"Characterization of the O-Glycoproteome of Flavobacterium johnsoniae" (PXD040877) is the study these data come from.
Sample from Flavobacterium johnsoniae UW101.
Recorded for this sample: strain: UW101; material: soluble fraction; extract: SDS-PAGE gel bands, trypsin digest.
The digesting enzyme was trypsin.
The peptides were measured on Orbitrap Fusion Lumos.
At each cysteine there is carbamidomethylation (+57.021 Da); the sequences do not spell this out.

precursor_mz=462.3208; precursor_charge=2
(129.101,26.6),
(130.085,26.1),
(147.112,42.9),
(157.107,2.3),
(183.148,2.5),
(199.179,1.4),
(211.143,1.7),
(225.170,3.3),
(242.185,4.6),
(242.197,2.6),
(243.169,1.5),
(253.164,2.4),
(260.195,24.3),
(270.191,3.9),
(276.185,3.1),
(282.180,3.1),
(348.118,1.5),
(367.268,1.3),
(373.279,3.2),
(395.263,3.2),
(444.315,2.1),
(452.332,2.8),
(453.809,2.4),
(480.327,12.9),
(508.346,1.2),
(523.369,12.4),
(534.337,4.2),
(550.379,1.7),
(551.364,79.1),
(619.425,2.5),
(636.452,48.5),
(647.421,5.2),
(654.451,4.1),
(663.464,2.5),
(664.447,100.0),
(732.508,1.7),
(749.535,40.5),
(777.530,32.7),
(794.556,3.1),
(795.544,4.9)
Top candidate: RIPLALLK [firm]
Formula: C44H82N12O9 | Mass error: -6.2 ppm | Bond coverage: 5 of 7 | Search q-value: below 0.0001 | Order taken from the database: R1-I2, P3-L4
Peak annotations:
(129.101,26.6) <y1-H2O>,
(130.085,26.1) <y1-NH3>,
(147.112,42.9) <y1>,
(157.107,2.3) <n/a>,
(183.148,2.5) <internal-IP-CO>,
(199.179,1.4) <n/a>,
(211.143,1.7) <internal-IP>,
(225.170,3.3) <n/a>,
(242.185,4.6) <y2-H2O>,
(242.197,2.6) <a2>,
(243.169,1.5) <y2-NH3>,
(253.164,2.4) <b2-NH3>,
(260.195,24.3) <y2>,
(270.191,3.9) <b2>,
(276.185,3.1) <b5(2+)>,
(282.180,3.1) <internal-PLA>,
(348.118,1.5) <n/a>,
(367.268,1.3) <n/a>,
(373.279,3.2) <y3>,
(395.263,3.2) <internal-IPLA>,
(444.315,2.1) <y4>,
(452.332,2.8) <a4>,
(453.809,2.4) <precursor-NH3(2+)>,
(480.327,12.9) <b4>,
(508.346,1.2) <internal-PLALL>,
(523.369,12.4) <a5>,
(534.337,4.2) <b5-NH3>,
(550.379,1.7) <n/a>,
(551.364,79.1) <b5>,
(619.425,2.5) <n/a>,
(636.452,48.5) <a6>,
(647.421,5.2) <b6-NH3>,
(654.451,4.1) <y6>,
(663.464,2.5) <n/a>,
(664.447,100.0) <b6>,
(732.508,1.7) <n/a>,
(749.535,40.5) <a7>,
(777.530,32.7) <b7>,
(794.556,3.1) <n/a>,
(795.544,4.9) <n/a>